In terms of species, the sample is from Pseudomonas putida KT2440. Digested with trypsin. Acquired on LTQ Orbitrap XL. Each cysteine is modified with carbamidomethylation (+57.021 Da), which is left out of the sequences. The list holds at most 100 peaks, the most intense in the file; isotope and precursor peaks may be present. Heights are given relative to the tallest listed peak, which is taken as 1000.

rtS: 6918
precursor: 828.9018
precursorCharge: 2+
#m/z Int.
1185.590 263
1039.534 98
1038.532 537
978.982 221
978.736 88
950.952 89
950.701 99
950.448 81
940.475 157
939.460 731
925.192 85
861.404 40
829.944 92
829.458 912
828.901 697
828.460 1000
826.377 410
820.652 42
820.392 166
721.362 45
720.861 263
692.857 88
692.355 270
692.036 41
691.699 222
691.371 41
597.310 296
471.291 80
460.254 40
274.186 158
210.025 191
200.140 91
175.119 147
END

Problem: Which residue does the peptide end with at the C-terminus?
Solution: R = arginine.

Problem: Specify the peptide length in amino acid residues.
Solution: 15 residues long.

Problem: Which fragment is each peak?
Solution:
mz,ion
175.12,y1
274.19,y2
460.25,y4
597.31,y5
826.38,y7
939.46,y8
1038.53,y9
1185.59,y10
692.36,y12^2
720.86,y13^2
820.39,p-NH3^2
828.90,p^2
692.86,y12^2 iso1
721.36,y13^2 iso1
1039.53,y9 iso1

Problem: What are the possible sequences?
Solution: DTGPTFVINDHGEVR
Estimated probability: 99%
Lower-ranked matches: nothing close

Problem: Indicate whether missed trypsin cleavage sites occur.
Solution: None were missed.

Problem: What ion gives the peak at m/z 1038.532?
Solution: m/z 1038.532 corresponds to y9, i.e. the last 9 residues (VINDHGEVR), charge 1+.

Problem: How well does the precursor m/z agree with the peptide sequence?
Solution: Calc. m/z 828.9025, error -0.8 ppm.